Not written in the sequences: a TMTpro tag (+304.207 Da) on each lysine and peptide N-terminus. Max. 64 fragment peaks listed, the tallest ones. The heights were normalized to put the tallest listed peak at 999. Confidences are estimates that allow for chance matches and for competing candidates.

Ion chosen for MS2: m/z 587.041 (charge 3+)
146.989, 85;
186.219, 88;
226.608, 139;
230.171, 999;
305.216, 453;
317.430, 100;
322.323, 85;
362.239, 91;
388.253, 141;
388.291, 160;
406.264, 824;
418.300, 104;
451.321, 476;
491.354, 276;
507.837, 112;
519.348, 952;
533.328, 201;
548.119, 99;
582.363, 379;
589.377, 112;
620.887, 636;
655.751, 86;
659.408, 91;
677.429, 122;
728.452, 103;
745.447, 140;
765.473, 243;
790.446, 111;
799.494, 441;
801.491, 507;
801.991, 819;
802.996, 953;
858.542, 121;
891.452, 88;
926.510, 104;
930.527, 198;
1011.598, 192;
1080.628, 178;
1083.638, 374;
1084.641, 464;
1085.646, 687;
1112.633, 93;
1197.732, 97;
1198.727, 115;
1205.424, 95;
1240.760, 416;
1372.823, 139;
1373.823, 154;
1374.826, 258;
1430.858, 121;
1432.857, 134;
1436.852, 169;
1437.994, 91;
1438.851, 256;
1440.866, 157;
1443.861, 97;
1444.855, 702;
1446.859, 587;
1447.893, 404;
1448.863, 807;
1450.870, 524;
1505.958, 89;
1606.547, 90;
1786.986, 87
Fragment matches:
b2: 519.348
b1: 406.264
y5²⁺: 620.887
y1: 451.321
tag ion: 305.216
y5: 1240.760
y2: 582.363
a2: 491.354
b4: 745.447
y6²⁺: 677.429
y3²⁺: 507.837
b5²⁺: 589.377
PEKM internal: 790.446
PEK internal: 659.408
Sequence: TIPEKMK [0.98]
Mods: only the fixed ones; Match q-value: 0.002; From protein: Glutathione S-transferase Mu 1 (Gstm1, P10649); Observed mass: 1758.101 Da; Stretches of unproven order: P3-E4

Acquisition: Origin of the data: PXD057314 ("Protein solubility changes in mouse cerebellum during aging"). Sample species: Mus musculus. Protein cleavage by trypsin. Precursors were fragmented using HCD; instrument: Orbitrap Exploris 480.